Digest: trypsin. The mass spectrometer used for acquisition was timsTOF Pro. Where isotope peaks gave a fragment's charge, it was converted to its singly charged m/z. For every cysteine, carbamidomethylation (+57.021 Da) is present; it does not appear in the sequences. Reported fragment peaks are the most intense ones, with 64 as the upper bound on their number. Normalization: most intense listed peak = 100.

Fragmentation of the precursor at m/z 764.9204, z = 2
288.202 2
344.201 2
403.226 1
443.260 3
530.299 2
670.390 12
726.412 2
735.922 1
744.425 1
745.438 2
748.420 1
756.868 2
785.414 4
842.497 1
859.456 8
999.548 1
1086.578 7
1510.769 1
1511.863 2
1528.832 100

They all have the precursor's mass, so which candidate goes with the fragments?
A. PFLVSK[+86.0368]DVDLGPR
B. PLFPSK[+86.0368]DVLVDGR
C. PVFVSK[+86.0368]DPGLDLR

Option C. How many b and y ions does each candidate match? 0 for A, 0 for B and 11 for C.

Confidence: fairly high, 90%
Labelled peaks:
288.202	y2
403.226	y3
670.390	y6
785.414	y7
999.548	y8
1086.578	y9
344.201	b3
443.260	b4
530.299	b5
744.425	b6
859.456	b7
726.412	b6-H2O
1528.832	prec